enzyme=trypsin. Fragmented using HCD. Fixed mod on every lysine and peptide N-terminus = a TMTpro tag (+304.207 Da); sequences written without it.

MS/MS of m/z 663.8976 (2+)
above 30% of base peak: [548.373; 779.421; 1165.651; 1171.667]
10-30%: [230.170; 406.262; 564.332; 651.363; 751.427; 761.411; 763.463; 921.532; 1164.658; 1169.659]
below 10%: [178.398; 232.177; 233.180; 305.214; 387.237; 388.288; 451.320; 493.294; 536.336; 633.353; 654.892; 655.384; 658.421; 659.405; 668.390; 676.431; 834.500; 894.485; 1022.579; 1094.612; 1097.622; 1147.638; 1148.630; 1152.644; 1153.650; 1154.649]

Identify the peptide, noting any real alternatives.
TSASQPK (0.99)

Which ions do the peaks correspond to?
305.214  cleaved tag
406.262  b1
451.320  y1
493.294  b2
536.336  a3
548.373  y2
564.332  b3
633.353  b4-18
651.363  b4
654.892  prec-18^2
655.384  prec-17^2
658.421  y3-18
659.405  y3-17
676.431  y3
751.427  a5
761.411  b5-18
763.463  y4
779.421  b5
834.500  y5
921.532  y6

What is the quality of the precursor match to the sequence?
theoretical_mz=663.8973; error=+0.5 ppm.

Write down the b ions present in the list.
b1, b2, b3, b4 and b5.